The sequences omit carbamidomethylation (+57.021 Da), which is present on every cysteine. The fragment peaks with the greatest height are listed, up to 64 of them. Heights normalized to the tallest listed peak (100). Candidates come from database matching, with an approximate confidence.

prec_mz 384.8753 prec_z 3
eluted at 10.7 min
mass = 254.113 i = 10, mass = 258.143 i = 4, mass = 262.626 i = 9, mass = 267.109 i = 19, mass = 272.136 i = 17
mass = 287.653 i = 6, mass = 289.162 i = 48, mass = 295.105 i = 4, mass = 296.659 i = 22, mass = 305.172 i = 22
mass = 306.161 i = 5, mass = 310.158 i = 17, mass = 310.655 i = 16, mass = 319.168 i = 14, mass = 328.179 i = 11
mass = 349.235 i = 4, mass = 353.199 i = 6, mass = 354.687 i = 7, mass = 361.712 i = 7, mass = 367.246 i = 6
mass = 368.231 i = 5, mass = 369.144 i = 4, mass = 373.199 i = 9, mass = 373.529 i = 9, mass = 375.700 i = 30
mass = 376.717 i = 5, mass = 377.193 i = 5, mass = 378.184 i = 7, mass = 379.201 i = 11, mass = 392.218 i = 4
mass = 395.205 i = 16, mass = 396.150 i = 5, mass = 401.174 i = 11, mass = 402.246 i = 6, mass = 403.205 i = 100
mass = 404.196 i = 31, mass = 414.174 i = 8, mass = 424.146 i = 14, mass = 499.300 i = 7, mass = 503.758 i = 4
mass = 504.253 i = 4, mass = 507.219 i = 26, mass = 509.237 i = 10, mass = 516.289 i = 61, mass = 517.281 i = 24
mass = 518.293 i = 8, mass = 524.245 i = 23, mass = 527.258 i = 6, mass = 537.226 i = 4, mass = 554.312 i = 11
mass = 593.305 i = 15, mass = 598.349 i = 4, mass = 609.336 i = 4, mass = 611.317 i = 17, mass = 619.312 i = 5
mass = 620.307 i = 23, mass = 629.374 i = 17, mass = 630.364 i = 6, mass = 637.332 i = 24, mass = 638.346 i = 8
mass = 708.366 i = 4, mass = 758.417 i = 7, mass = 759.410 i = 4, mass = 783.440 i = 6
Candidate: KEHELINNR
How sure: high
Also possible: none
Molecular formula: C48H81N17O16; Matched intensity: 59%; Backbone bonds with an ion: 6 of 8; Precursor neutral mass: 1151.604 Da; Stretches of unproven order: K1-E2, N8-R9
Peaks accounted for:
  254.113 b4-NH3 2+
  258.143 b2
  262.626 b4 2+
  267.109 int(EH)
  272.136 y2-NH3
  289.162 y2
  310.158 b5-H2O 2+
  310.655 b5-NH3 2+
  319.168 b5 2+
  377.193 b3-H2O
  378.184 b3-NH3
  379.201 prec-NH3 3+
  395.205 b3
  396.150 int(EHE)
  403.205 y3
  503.758 y8-H2O 2+
  504.253 y8-NH3 2+
  507.219 b4-NH3
  509.237 int(EHEL)
  516.289 y4
  524.245 b4
  609.336 a5
  619.312 b5-H2O
  620.307 b5-NH3
  629.374 y5
  637.332 b5
  758.417 y6

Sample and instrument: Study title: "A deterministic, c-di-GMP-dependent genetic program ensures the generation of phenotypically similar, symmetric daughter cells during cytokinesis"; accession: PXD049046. The specimen is from Myxococcus xanthus. Sample conditions: material: cells; treatment: biotin 100 µM and cephalexin 35 µg/ml; time: 4 h; medium: 1% CTT liquid medium; extract: streptavidin enrichment of biotinylated proteins, on-bead tryptic digest. Cleavage enzyme: trypsin. For these measurements the instrument was Orbitrap Exploris 480 and fragmentation was done by HCD.